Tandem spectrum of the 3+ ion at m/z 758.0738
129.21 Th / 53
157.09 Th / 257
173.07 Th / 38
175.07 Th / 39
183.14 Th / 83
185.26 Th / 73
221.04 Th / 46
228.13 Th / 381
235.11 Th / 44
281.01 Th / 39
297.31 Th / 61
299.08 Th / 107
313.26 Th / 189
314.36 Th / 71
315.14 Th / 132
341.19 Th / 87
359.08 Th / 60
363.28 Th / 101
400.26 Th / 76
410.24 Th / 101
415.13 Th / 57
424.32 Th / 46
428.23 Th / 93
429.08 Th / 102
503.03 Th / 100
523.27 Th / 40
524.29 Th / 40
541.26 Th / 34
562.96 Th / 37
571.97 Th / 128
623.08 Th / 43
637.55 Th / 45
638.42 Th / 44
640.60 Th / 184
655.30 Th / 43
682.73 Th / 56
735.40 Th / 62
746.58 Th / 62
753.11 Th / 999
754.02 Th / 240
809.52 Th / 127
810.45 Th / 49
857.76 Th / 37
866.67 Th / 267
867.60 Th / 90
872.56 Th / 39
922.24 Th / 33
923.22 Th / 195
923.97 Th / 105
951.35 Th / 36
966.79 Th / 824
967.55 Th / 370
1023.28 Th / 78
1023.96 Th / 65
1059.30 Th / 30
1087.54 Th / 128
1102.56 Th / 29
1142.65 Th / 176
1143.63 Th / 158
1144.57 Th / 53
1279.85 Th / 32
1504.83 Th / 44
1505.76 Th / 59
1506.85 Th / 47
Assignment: VGAISINIPQHPATLHSMMVR
Posterior probability: 0.99
Modified residues: none
Intensity explained: 61%
Backbone bonds with an ion: 11 of 20
Residues whose order the peaks leave open: P9-Q10, P12-V20
Identified fragments: 753.11 y13(2+), 966.79 y17(2+), 228.13 b3, 866.67 y15(2+), 157.09 b2, 923.22 y16(2+), 313.26 a4, 640.60 y11(2+), 1142.65 y10, 1143.63 y10 isotope, 571.97 y10(2+), 1087.54 y20(2+), 809.52 y14(2+), 410.24 b5-H2O, 428.23 b5, 341.19 b4, 1023.28 y18(2+), 400.26 a5, 1504.83 y13, 655.30 b7, 175.07 y1, 562.96 y10-H2O(2+), 541.26 b6

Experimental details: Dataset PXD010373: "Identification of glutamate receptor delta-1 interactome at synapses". The sample comes from Mus musculus. Experimental condition: strain: Swiss; material: brain synaptic membrane fraction; time: postnatal day 15; extract: immunoprecipitation, on-bead tryptic digest. The protein sample was treated with trypsin for digestion. The spectra come from Orbitrap Fusion Lumos, and fragmentation was by HCD. Fragment tolerance: 0.5 m/z.